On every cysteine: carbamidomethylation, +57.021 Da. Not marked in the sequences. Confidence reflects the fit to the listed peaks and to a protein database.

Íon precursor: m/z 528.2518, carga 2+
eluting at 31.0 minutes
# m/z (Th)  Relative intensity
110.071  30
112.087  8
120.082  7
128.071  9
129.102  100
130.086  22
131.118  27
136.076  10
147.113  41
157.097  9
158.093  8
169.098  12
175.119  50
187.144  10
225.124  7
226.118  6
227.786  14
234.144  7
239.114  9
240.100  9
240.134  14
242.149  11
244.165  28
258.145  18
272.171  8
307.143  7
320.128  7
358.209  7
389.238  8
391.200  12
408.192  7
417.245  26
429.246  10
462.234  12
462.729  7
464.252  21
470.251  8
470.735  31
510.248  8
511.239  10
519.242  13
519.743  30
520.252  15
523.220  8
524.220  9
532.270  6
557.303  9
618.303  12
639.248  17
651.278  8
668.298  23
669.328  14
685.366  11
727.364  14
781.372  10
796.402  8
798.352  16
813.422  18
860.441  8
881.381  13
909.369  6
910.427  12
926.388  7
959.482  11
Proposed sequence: DRDHDLER, leaning, 75%; alternatively KQFQDTCK with an M+1 precursor, doubtful, 5%
Different peptides fit this precursor.
Fragment ions, taking the likeliest candidate:
175.119  y1
417.245  y3
532.270  y4
669.328  y5
470.735  y7^2
524.220  b4
639.248  b5
320.128  b5^2
881.381  b7
158.093  y1-NH3
519.242  precursor-H2O^2
519.743  precursor-NH3^2
110.071  imm H
112.087  imm R-NH3
Probably mixed in: LQQQQANPK (2+), giving y1 147.113, b2 242.149, y2 244.165, y3 358.209, y4 429.246, y5 557.303, y6 685.366, y7 813.422

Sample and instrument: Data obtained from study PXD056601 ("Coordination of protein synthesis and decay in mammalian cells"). The biological source of the sample is Mus musculus. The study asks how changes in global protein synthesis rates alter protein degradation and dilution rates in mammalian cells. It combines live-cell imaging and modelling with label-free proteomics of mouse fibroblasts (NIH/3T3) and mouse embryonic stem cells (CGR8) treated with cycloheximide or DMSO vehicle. For digestion, trypsin was used. Mass spectrometer Orbitrap Exploris 480, fragmentation HCD.